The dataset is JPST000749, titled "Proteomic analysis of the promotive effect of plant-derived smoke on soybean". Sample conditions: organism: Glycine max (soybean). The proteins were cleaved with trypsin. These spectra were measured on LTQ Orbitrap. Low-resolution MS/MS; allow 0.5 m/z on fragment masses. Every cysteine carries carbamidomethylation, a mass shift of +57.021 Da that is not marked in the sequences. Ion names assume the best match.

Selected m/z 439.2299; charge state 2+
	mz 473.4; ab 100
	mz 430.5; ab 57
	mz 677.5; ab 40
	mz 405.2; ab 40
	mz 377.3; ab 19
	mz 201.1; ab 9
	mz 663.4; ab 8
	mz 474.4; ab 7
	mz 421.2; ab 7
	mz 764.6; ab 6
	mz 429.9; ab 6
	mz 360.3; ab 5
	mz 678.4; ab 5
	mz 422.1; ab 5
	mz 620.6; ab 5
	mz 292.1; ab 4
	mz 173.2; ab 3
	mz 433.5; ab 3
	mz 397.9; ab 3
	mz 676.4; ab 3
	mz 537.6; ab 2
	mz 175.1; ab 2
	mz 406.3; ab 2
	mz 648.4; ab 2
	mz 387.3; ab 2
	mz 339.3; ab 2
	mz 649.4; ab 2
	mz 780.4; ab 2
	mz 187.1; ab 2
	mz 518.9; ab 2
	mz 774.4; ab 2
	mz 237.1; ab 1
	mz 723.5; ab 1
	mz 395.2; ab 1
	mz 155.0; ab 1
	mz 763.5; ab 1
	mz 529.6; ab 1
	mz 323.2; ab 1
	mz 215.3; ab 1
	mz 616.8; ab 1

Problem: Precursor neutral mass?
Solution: Result 876.445 Da; calc: (m/z − 1.00728) × 2.

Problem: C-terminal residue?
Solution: Arginine, R.

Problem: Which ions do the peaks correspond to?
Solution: 175.1 is y1; 473.4 is y4; 620.6 is y5; 677.5 is y6; 339.3 is y6(2+); 764.6 is y7; 201.1 is b2; 405.2 is b4; 387.3 is b4-H2O; 173.2 is a2; 377.3 is a4; 430.5 is precursor-H2O(2+); 406.3 is b4 M+1; 678.4 is y6 M+1

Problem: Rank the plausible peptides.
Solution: LSGFPSNR
P(correct): 0.99